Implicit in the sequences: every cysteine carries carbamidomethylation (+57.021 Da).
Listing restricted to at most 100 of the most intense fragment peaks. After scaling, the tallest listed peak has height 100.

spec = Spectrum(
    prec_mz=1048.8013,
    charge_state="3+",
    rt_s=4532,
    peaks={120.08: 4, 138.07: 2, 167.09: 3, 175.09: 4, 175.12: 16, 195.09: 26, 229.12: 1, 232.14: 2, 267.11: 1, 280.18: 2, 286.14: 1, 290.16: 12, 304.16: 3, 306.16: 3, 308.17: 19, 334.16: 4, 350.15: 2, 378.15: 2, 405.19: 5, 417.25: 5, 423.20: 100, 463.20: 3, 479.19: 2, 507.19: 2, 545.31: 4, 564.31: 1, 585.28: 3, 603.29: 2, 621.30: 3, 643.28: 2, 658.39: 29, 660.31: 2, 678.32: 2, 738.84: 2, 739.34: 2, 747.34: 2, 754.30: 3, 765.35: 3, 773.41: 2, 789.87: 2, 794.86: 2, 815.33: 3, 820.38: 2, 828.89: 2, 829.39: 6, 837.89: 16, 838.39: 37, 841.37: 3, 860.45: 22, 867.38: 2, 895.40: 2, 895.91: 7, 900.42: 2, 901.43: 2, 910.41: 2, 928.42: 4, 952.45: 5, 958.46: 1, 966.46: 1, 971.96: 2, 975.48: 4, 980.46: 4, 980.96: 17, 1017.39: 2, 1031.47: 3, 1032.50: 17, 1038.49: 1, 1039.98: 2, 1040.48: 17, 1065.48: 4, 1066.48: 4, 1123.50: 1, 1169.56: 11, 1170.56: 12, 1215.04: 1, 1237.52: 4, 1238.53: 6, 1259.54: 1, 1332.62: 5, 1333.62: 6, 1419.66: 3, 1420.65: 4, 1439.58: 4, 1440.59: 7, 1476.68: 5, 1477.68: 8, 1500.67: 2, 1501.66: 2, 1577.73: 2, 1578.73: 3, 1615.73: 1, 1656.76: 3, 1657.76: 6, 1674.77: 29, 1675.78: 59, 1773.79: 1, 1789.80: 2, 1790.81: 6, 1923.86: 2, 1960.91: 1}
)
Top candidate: [Acetyl]-FWEVISDEHGIDPTGSYHGDSDLQLER
How sure: 90%
Alternative assignments: none
Mods: acetylation on the N-terminus; Elemental formula: C138H198N36O49; Share of listed intensity explained: 56%; Bond coverage: 17 of 26; Residues whose order the peaks leave open: F1-H9, G10-I11
Peak assignments: 175.12 y1, 304.16 y2, 417.25 y3, 545.31 y4, 658.39 y5, 773.41 y6, 860.45 y7, 975.48 y8, 1032.50 y9, 1169.56 y10, 585.28 y10^2, 1332.62 y11, 1419.66 y12, 1476.68 y13, 738.84 y13^2, 1577.73 y14, 1674.77 y15, 837.89 y15^2, 1789.80 y16, 895.40 y16^2, 980.46 y18^2, 678.32 b11^2, 958.46 y8-NH3, 1656.76 y15-H2O, 1657.76 y15-NH3, 828.89 y15-H2O^2, 1039.98 y19-H2O^2, 1040.48 y19-NH3^2, 286.14 internal GID, 308.17 internal HGI, 423.20 internal HGID, 643.28 internal PTGSYH, 120.08 F immonium, 739.34 y13^2 13C, 1170.56 y10 13C, 1333.62 y11 13C, 1420.65 y12 13C, 1477.68 y13 13C, 1578.73 y14 13C

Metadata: Sample species: Homo sapiens. Experimental condition: clinical group: histologically normal; time: fetal; material: brain; extract: basic reversed-phase peptide fractionation; method: basic reversed-phase fractionation, LTQ Orbitrap Elite; fraction: 10. Protein digestion was performed with trypsin. Fragmentation by HCD.